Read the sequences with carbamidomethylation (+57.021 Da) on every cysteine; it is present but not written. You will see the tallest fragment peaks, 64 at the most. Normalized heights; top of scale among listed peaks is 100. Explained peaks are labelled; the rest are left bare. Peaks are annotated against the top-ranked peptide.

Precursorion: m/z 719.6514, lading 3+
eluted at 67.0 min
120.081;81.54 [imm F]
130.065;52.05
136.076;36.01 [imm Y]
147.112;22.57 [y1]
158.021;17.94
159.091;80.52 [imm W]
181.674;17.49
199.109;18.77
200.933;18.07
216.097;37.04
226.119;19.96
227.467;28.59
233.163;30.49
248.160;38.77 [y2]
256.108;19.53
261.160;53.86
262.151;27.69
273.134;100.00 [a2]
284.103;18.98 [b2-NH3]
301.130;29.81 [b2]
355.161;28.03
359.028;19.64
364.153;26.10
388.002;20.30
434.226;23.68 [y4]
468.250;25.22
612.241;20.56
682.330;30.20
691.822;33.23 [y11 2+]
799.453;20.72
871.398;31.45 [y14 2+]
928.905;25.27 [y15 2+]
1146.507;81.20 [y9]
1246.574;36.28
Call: NWDDMLHVWDYTFGETK
Confidence in the match: 99%
Modifications: none | Formula: C99H133N23O30S | Calculated monoisotopic mass: 2155.9309 Da | Share of listed intensity explained: 51% | Bonds covered: 7 of 16 | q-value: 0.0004

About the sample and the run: Proteomic comparison of mechanical injury-induced cysts and early stolons of the immortal jellyfish Turritopsis sp., focusing on extracellular signal sensing and translation initiation. Three biological replicates of each stage were analysed label-free. The digest was prepared with trypsin. Acquisition: HCD on LTQ Orbitrap.